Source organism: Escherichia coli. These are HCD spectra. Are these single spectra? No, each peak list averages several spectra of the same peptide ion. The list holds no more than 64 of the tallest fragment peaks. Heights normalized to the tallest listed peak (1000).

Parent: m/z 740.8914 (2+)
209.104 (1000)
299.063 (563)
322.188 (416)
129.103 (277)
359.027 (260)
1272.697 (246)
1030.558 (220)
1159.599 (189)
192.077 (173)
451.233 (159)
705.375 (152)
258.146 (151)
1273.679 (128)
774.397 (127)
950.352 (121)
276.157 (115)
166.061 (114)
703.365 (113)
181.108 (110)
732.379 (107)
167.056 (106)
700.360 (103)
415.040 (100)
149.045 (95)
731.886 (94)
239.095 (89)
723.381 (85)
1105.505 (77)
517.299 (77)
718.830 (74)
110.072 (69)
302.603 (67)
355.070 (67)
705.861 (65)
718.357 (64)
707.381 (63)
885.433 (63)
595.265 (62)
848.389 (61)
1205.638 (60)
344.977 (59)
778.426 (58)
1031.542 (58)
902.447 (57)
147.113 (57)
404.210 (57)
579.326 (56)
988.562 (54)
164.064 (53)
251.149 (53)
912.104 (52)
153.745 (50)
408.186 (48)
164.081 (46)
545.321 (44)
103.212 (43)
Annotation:
110.072: Imm-H
129.103: y1-H2O
147.113: y1
181.108: a2
209.104: b2
251.149: int(HI)
258.146: y2-H2O
276.157: y2
322.188: b3
404.210: y3
451.233: b4
517.299: y4
579.326: b5
703.365: y6
705.375: y12(2+)
707.381: b6
731.886: p-H2O(2+)
732.379: p-NH3(2+)
774.397: y7
778.426: b7
885.433: y8-NH3
902.447: y8
1030.558: y9
1159.599: y10
1205.638: b11
1272.697: y11
1273.679: y11 iso1
ID: AHIEKQAGELQEK (firm)
PTMs: none; Formula: C63H105N19O22; Calculated mass: 1479.7682 Da; From protein: Small ribosomal subunit protein uS5 (rpsE, P0A7W1); Taxon: Escherichia coli; Order not fixed by the main ion series: G8-E9